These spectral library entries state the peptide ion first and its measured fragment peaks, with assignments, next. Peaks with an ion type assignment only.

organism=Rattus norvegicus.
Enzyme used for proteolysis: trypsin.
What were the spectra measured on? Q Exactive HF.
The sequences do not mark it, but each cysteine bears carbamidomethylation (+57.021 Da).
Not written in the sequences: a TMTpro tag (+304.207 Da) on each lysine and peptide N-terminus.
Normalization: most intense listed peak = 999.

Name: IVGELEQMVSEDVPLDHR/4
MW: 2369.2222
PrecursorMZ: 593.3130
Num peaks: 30
175.119 105 y(1)
187.071 69 internal-GE
187.107 50 internal-VS
215.139 41 internal-EL-CO
217.082 57 internal-SE
240.098 98 internal-EQ-H2O
243.134 60 internal-EL
258.109 81 internal-EQ
305.214 67 whole tag
312.178 572 y(2)
332.109 177 internal-SED
390.303 101 a(1)
418.298 364 b(1)
427.203 57 y(3)
431.177 68 internal-VSED
517.367 216 b(2)
540.289 66 y(4)
574.388 243 b(3)
637.341 909 y(5)
675.436 120 a(4)
703.430 999 b(4)
736.410 165 y(6)
816.514 267 b(5)
851.435 166 y(7)
945.557 139 b(6)
980.479 91 y(8)
1067.511 427 y(9)
1073.615 42 b(7)
1166.579 145 y(10)
1297.620 70 y(11)
Probability: 99%

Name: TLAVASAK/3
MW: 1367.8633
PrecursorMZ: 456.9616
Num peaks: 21
141.066 23 internal-AS-H2O
143.118 21 internal-AV-CO
159.076 64 internal-AS
171.113 21 internal-AV
305.214 41 whole tag
406.262 117 b(1)
451.320 398 y(1)
491.351 25 a(2)
501.335 31 b(2)-H2O
519.346 328 b(2)
522.357 230 y(2)
562.388 68 a(3)
572.372 10 b(3)-H2O
590.383 999 b(3)
609.389 239 y(3)
661.457 38 a(4)
662.416 58 y(4)-H2O
680.426 110 y(4)
689.451 304 b(4)
760.488 52 b(5)
829.510 29 b(6)-H2O
Probability: 99%

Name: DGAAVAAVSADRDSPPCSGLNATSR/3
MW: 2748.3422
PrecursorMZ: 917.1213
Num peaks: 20
175.119 15 y(1)
392.246 15 a(1)
420.241 18 b(1)
619.337 17 b(4)
718.407 23 b(5)
789.442 25 b(6)
860.479 21 b(7)
1062.499 12 y(10)
1156.555 14 y(24)-H2O^2
1159.552 64 y(11)
1232.646 13 b(11)
1246.584 75 y(12)
1361.611 12 y(13)
1503.772 47 b(13)
1517.712 78 y(14)
1590.804 27 b(14)
2031.955 18 b(18)
2202.063 22 b(20)
2330.115 155 y(24)
2749.348 999 p
Probability: 99%

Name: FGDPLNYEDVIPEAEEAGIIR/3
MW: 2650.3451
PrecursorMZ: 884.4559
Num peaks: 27
136.076 158 immonium Y
175.119 43 y(1)
199.108 29 internal-PE-CO
227.103 39 internal-PE
250.119 30 internal-NY-CO
278.113 30 internal-NY
325.187 54 internal-PLN
408.140 76 internal-YED
452.282 28 b(1)
522.183 40 internal-NYED
529.345 47 y(5)
624.331 405 b(3)
658.388 47 y(6)
721.384 161 b(4)
732.320 37 internal-PLNYED
787.431 41 y(7)
806.473 32 a(5)
834.468 263 b(5)
858.467 127 y(8)
948.510 318 b(6)
987.510 61 y(9)
1084.563 999 y(10)
1111.574 103 b(7)
1197.648 124 y(11)
1355.644 123 b(9)
1411.743 43 y(13)
1454.713 39 b(10)
Probability: 99%

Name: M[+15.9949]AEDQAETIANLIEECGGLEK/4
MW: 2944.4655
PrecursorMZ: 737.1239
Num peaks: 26
244.093 119 internal-DQ
299.172 156 internal-IAN
451.320 901 y(1)
452.250 197 b(1)
523.287 187 b(2)
562.352 215 y(2)-H2O
580.363 999 y(2)
652.330 507 b(3)
693.447 166 y(3)
703.359 112 b(4)-CH4SO
750.468 218 y(4)
767.356 464 b(4)
807.490 372 y(5)
895.414 595 b(5)
966.452 699 b(6)
967.521 211 y(6)
1095.493 286 b(7)
1178.531 533 b(8)-H2O
1196.540 365 b(8)
1225.606 234 y(8)
1291.616 341 b(9)-H2O
1309.633 149 b(9)
1380.664 126 b(10)
1476.697 123 b(11)-H2O
1589.778 161 b(12)-H2O
1607.790 414 b(12)
Probability: 99%